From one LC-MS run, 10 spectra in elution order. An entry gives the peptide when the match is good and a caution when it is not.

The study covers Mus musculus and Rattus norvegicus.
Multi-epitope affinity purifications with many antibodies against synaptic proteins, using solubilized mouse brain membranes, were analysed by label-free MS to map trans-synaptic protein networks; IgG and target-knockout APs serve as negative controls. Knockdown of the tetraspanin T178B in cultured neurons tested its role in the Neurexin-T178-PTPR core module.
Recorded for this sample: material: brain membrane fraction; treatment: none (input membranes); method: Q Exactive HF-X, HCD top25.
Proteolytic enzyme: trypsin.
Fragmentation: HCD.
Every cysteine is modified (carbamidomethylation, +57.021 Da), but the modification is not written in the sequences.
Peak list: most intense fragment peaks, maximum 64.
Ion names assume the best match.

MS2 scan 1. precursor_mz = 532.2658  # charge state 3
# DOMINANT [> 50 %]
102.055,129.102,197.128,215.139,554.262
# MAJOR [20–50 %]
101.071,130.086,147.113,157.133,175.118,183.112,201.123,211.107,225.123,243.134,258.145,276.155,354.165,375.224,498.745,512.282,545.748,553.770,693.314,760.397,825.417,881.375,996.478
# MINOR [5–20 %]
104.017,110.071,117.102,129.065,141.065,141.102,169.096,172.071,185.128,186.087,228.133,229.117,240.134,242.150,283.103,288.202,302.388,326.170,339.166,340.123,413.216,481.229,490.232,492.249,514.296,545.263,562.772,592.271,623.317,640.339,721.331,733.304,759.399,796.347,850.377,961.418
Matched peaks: {"y1+": 147.11, "y2+": 276.16, "y3+": 375.22, "y4+": 512.28, "y5+": 640.34, "y7+": 825.42, "y7++": 413.22, "y9+": 996.48, "y9++": 498.75, "y10++": 562.77, "b2+": 243.13, "y1-H2O+": 129.10, "y1-NH3+": 130.09, "y2-H2O+": 258.15, "y5-NH3+": 623.32, "y9-NH3++": 490.23, "y10-H2O++": 553.77, "y10-NH3++": 554.26, "b2-H2O+": 225.12, "b3-H2O+": 354.17, "a1+": 102.06, "a2+": 215.14, "int(GN)": 172.07, "int(QG)": 186.09, "int(EV-CO)": 201.12, "int(EV-H2O)": 211.11, "int(VQ)": 228.13, "int(EV)": 229.12, "imm(Q)": 101.07, "imm(H)": 110.07}
Peptide: ELEVQGNGQQHVEK
Certainty: almost certain
Formula: C66H107N21O25; Measured neutral mass: 1593.776 Da
Likely also present: ALGMTSSQDR (2+), giving y1+ 175.12, b2+ 185.13, b3+ 242.15, y5+ 592.27, y6+ 693.31, y8+ 881.38

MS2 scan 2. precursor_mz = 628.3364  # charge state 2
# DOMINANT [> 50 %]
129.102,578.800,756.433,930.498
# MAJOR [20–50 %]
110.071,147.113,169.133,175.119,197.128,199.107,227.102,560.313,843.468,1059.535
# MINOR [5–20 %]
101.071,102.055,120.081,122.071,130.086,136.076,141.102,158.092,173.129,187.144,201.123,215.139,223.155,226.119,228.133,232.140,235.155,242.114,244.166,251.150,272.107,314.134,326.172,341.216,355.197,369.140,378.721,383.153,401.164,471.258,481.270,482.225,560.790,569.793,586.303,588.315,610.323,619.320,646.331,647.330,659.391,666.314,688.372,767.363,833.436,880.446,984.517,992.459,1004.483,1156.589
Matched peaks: {"y1+": 175.12, "y2+": 232.14, "y6+": 560.31, "y8+": 756.43, "y8++": 378.72, "y9+": 843.47, "y10+": 930.50, "y11+": 1059.54, "y12+": 1156.59, "y12++": 578.80, "b2+": 197.13, "b3+": 326.17, "y1-NH3+": 158.09, "y12-H2O++": 569.79, "b5-H2O+": 482.23, "a2+": 169.13, "int(PE-CO)": 199.11, "int(PE)": 227.10, "int(PES)": 314.13, "int(PESS)": 401.16, "imm(E)": 102.06}
Peptide: VPESSPVGSAIGR
Certainty: almost certain
Formula: C53H90N16O19; Measured neutral mass: 1254.658 Da

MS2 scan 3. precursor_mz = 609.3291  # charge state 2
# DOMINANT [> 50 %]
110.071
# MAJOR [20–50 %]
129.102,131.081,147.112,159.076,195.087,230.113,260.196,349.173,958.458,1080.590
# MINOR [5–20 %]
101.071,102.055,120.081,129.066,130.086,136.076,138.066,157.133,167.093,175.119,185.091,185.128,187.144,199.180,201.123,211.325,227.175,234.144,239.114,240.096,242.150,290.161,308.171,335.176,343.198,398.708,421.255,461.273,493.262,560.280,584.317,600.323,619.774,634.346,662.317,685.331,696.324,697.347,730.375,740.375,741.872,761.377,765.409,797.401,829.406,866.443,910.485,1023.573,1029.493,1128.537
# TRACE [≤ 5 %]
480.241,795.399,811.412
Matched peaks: {"y1+": 147.11, "y2+": 260.20, "y7+": 797.40, "y8+": 910.49, "y9+": 1023.57, "y10+": 1080.59, "b2+": 195.09, "b3+": 308.17, "b4+": 421.26, "b5+": 584.32, "b9+": 958.46, "y1-H2O+": 129.10, "y1-NH3+": 130.09, "b3-H2O+": 290.16, "b7-H2O+": 740.38, "b8-H2O+": 811.41, "a2+": 167.09, "precursor-H2O++": 600.32, "int(LI-CO)": 199.18, "int(LI)": 227.18, "imm(E)": 102.06, "imm(H)": 110.07, "imm(Y)": 136.08}
Peptide: HGLIYSSAELK
Certainty: almost certain
Formula: C55H88N14O17; Measured neutral mass: 1216.644 Da
Likely also present: SAALLLQNDHNADVQSK (3+), giving b2+ 159.08, b3+ 230.11, y2+ 234.14, b4+ 343.20, y4+ 461.27, y7+ 761.38

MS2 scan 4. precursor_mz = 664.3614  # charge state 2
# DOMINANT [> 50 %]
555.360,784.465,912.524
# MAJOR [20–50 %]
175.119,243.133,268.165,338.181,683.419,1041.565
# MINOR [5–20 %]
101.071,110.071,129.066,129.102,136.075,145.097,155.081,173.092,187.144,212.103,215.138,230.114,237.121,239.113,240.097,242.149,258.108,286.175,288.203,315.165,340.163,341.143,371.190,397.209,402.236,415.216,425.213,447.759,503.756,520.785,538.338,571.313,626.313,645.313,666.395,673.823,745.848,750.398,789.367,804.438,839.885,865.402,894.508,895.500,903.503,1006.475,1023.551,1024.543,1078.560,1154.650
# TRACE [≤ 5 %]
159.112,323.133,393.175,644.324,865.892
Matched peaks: {"y1+": 175.12, "y7+": 804.44, "y8+": 903.50, "y9++": 520.79, "y10++": 571.31, "b4+": 425.21, "a2+": 159.11, "imm(H)": 110.07}
Peptide: SVTHVNALTVMR
Certainty: highly likely
Formula: C56H98N18O17S; Measured neutral mass: 1326.708 Da
Likely also present: ATLEQTQPAVLR (2+), giving b2+ 173.09, b3+ 286.18, y2+ 288.20, b4+ 415.22, y5+ 555.36, b6+ 644.32, y6+ 683.42, y7+ 784.47, y8+ 912.52, y9+ 1041.57, y10+ 1154.65

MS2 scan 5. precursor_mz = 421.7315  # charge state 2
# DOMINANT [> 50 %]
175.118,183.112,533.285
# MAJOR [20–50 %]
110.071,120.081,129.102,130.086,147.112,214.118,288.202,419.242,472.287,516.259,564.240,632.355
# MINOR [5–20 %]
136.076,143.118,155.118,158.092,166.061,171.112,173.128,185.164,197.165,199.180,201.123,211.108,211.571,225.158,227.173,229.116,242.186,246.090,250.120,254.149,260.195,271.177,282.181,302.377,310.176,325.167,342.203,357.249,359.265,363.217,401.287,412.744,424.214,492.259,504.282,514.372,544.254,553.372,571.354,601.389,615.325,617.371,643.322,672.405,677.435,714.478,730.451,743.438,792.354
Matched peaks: {"y1+": 175.12, "y2+": 288.20, "y3+": 419.24, "y4+": 533.29, "y5+": 632.36, "b2+": 211.11, "b3+": 310.18, "b4+": 424.21, "y1-NH3+": 158.09, "y2-NH3+": 271.18, "y4-NH3+": 516.26, "y5-NH3+": 615.33, "a2+": 183.11, "a3+": 282.18, "int(VN)": 214.12, "int(NM)": 246.09}
Peptide: [-17.0265]-QVVNMIR
Certainty: almost certain
Formula: C36H63N11O10S; Measured neutral mass: 841.448 Da

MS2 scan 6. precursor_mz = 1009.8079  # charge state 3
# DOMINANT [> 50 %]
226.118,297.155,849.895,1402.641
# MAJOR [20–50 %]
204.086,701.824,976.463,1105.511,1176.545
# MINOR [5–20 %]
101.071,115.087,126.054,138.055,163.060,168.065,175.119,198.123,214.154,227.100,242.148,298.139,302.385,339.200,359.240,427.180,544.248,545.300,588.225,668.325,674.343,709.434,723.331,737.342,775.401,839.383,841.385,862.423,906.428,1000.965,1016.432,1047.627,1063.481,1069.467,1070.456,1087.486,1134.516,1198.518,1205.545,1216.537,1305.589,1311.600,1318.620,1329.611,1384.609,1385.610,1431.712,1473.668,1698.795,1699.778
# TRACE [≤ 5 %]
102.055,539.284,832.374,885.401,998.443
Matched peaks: {"y1+": 175.12, "y3+": 359.24, "y5+": 545.30, "y6+": 674.34, "y7+": 775.40, "y8+": 862.42, "y9+": 976.46, "y10+": 1105.51, "y11+": 1176.55, "y12+": 1305.59, "y13+": 1402.64, "y13++": 701.82, "y14+": 1473.67, "y14++": 737.34, "y16+": 1698.80, "y16++": 849.90, "y17++": 906.43, "b2+": 242.15, "b10+": 1087.49, "b11+": 1216.54, "b12+": 1329.61, "y10-H2O++": 544.25, "y13-H2O+": 1384.61, "y13-NH3+": 1385.61, "y16-NH3++": 841.39, "b5-H2O+": 539.28, "b6-H2O+": 668.33, "b9-H2O+": 998.44, "b10-H2O+": 1069.47, "b10-NH3+": 1070.46, "b11-H2O+": 1198.52, "b12-H2O+": 1311.60, "a1+": 101.07, "a2+": 214.15, "int(PQ-CO)": 198.12, "int(PQ)": 226.12, "int(PE)": 227.10, "int(PQA)": 297.16, "int(APE)": 298.14, "int(LPQ)": 339.20, "int(PEAE)": 427.18, "imm(E)": 102.06, "y16+ iso1": 1699.78}
Peptide: QISIDESENAELPQAPEAENSTEGEALR
Certainty: almost certain
Formula: C124H199N35O53; Measured neutral mass: 3026.402 Da

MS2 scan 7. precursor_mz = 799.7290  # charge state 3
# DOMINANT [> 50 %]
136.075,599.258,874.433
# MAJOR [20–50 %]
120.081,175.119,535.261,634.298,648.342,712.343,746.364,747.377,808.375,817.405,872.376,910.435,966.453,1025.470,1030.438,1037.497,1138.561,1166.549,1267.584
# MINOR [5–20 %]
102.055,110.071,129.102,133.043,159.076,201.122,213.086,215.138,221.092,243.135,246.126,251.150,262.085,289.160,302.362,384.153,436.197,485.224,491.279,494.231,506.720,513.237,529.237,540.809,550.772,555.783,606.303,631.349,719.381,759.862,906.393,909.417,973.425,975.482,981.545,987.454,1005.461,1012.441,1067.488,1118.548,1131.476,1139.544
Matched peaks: {"y1+": 175.12, "y6+": 631.35, "y9+": 874.43, "y10+": 1037.50, "y11+": 1166.55, "b9+": 1005.46, "b10+": 1118.55, "b9-H2O+": 987.45, "b9-H2O++": 494.23, "b10-H2O++": 550.77, "b17-H2O++": 910.44, "imm(E)": 102.06, "imm(Y)": 136.08}
Peptide: KNQM[+15.9949]DIATSLLEYGADANAVTR
Certainty: highly likely
Formula: C100H165N29O37S; Measured neutral mass: 2396.165 Da

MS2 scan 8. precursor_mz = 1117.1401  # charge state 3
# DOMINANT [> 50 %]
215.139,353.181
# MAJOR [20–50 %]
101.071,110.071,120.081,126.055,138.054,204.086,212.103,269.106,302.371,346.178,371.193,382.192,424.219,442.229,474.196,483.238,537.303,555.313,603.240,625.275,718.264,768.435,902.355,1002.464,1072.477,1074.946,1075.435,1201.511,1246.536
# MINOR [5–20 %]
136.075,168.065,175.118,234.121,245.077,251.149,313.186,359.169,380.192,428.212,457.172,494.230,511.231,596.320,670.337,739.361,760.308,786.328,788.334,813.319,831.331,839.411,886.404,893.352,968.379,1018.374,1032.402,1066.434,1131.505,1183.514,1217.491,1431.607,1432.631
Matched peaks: {"y2+": 215.14, "y3+": 346.18, "y4+": 483.24, "y5+": 596.32, "y7+": 839.41, "y8+": 1002.46, "y9+": 1131.51, "y10+": 1246.54, "y12+": 1431.61, "y18++": 1074.95, "b3+": 371.19, "b4+": 442.23, "b5+": 555.31, "b6+": 670.34, "b8+": 886.40, "b10+": 1072.48, "b11+": 1201.51, "y18-NH3++": 1066.43, "b3-H2O+": 353.18, "b4-H2O+": 424.22, "b5-H2O+": 537.30, "b7-H2O+": 739.36, "b11-H2O+": 1183.51, "int(PN)": 212.10, "int(ED)": 245.08, "int(LH)": 251.15, "int(HM)": 269.11, "int(LQA)": 313.19, "int(PNF)": 359.17, "int(ELH)": 380.19, "int(LHM)": 382.19, "int(QALD)": 428.21, "int(PNFD)": 474.20, "int(NELH)": 494.23, "int(ELHM)": 511.23, "int(PNFDE)": 603.24, "int(PNFDED)": 718.26, "imm(Q)": 101.07, "imm(H)": 110.07, "imm(F)": 120.08, "imm(Y)": 136.08, "y18++ iso1": 1075.44, "y12+ iso1": 1432.63}
Peptide: ELQALDSEDAEPNFDEDGQDEYNELHMPV
Certainty: almost certain
Formula: C141H205N35O58S; Measured neutral mass: 3348.398 Da

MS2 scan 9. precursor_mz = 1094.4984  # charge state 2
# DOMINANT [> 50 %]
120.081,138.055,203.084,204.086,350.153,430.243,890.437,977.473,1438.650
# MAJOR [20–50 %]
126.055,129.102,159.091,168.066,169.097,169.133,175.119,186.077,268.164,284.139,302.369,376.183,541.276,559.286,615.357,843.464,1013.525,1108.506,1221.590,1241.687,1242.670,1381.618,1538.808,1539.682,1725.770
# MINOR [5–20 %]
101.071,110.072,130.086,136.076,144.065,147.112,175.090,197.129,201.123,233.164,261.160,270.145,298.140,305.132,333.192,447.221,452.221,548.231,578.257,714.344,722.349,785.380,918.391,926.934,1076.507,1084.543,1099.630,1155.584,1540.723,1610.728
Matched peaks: {"y1+": 147.11, "y2+": 333.19, "y3+": 430.24, "y4+": 559.29, "y5+": 722.35, "y7+": 890.44, "y8+": 977.47, "y9+": 1108.51, "y10+": 1221.59, "y11+": 1381.62, "y12+": 1438.65, "y13+": 1539.68, "y14+": 1610.73, "y15+": 1725.77, "b2+": 203.08, "b3+": 350.15, "b5+": 578.26, "y1-H2O+": 129.10, "y1-NH3+": 130.09, "y4-H2O+": 541.28, "a2+": 175.09, "int(PA)": 169.10, "int(FL-CO)": 233.16, "int(FL)": 261.16, "int(PW)": 284.14, "int(FLD)": 376.18, "int(AFLD)": 447.22, "imm(F)": 120.08, "imm(Y)": 136.08, "imm(W)": 159.09}
Peptide: MAFLDATGCLMSPAYEPWK
Certainty: almost certain
Formula: C99H146N22O28S3; Measured neutral mass: 2186.982 Da

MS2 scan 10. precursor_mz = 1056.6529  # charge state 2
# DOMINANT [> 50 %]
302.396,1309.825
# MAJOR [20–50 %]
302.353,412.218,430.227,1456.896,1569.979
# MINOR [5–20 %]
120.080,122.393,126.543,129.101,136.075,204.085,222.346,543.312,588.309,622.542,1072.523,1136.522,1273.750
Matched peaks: {"y12+": 1309.83, "y13+": 1456.90, "y14+": 1569.98, "b5+": 430.23, "b6+": 543.31, "y1-H2O+": 129.10, "b5-H2O+": 412.22, "imm(F)": 120.08}
Peptide: STVAAIIFPVMILALVAVRK
Certainty: about even
Measured neutral mass: 2111.291 Da